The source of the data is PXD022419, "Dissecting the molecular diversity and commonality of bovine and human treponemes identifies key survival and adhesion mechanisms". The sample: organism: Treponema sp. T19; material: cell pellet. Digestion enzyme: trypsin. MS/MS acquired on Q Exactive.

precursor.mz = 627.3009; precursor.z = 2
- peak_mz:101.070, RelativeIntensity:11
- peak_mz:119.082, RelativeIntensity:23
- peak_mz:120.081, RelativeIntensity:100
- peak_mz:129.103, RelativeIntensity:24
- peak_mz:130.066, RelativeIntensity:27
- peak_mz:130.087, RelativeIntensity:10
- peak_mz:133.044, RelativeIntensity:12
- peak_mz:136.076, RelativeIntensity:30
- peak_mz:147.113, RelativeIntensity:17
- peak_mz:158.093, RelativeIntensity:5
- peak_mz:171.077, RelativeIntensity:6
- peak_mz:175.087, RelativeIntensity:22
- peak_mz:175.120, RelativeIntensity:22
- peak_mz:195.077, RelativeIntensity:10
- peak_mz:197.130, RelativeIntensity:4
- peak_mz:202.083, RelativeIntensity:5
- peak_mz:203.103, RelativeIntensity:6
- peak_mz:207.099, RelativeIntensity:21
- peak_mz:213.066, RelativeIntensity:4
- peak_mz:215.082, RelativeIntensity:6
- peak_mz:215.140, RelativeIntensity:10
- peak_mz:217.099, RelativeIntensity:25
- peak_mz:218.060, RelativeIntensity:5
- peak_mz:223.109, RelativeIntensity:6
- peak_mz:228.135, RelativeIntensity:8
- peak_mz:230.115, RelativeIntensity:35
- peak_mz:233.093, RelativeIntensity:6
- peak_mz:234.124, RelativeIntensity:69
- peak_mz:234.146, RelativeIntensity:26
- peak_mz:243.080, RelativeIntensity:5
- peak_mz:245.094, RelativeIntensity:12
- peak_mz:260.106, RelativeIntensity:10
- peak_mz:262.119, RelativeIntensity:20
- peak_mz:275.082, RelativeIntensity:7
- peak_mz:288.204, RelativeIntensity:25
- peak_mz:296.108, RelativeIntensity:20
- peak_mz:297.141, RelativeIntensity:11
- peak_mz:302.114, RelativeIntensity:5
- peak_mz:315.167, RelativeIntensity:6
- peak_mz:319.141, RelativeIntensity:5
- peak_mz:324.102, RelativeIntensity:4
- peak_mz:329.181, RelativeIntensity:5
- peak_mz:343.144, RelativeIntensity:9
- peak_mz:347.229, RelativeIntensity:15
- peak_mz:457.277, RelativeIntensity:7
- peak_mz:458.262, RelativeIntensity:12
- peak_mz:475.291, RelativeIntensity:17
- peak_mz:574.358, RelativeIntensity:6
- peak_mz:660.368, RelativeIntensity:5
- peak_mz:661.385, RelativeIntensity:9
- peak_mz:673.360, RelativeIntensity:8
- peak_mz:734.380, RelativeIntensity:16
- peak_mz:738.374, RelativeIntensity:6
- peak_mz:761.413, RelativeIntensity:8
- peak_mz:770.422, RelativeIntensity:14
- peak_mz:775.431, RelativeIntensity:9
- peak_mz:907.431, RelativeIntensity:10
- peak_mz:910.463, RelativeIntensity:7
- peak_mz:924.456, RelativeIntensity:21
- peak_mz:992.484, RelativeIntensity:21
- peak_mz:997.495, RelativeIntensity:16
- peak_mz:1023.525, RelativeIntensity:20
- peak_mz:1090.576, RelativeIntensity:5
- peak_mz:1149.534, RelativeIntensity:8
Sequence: NFGC[Carbamidomethyl]NSVQLSK
Confidence: 99%
Competing matches: none in contention
Elemental formula: C52H84N16O18S; Error: +0.2 ppm; Intensity explained: 44%
Fragment assignments: Imm-F (120.08), a2 (234.12), y2 (234.15), y1-18 (129.10), y9 (992.48), b2 (262.12), y4 (475.29), y1 (147.11), y3 (347.23), Imm-C(cam) (133.04), y4-17 (458.26), b2-17 (245.09), Imm-Q (101.07), y1-17 (130.09), y7 (775.43), y6 (661.39), y4-18 (457.28), y5 (574.36), int SVQ (315.17), b3-17 (302.11), int QLS (329.18), b3 (319.14)